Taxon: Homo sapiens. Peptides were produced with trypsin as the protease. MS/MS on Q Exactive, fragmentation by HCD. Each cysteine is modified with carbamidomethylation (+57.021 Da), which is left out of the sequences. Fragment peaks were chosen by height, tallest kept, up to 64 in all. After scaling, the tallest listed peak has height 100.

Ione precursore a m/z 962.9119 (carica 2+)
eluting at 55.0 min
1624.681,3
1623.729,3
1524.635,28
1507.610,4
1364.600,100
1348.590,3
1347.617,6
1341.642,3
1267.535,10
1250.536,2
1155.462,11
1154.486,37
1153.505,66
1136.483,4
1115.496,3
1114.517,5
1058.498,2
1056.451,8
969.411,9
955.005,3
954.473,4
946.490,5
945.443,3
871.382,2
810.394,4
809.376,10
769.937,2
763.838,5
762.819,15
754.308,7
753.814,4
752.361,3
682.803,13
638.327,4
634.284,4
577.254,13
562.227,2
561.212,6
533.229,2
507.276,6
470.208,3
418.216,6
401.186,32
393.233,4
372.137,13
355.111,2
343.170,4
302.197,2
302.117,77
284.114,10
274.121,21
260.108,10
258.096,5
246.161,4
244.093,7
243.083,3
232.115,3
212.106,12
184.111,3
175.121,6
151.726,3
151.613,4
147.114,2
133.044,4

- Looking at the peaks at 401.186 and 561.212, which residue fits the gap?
  Measured gap 160.026 versus residue mass 160.031: a match to cysteine (C) with carbamidomethylation.

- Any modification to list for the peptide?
  No reportable modification.

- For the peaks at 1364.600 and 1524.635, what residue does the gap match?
  Gap: 160.035 | Match: cysteine (C) with carbamidomethylation | Residue mass: 160.031

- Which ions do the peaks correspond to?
  y12 1364.600
b2 302.117
y10 1153.505
b3 401.186
y13 1524.635
a2 274.121
y13 2+ 762.819
y10 2+ 577.254
y12 2+ 682.803
int(CPN) 372.137
int(PN) 212.106
b10-H2O 1155.462
y11 1267.535
y7 809.376
int(VC) 260.108
y8 969.411
y9 1056.451
b6-H2O 754.308
y1 175.121
b4 561.212
y4 507.276
int(CP) 258.096
y2 246.161
y10-NH3 1136.483
y3 393.233
y11 2+ 634.284
y13-H2O 2+ 753.814
y13-NH3 1507.610
imm(C(cam)) 133.044
int(PN-CO) 184.111
y6 752.361
int(VC-CO) 232.115
y11-NH3 1250.536

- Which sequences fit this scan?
  DWVCPNPSCGNMNFAR, secure, 99%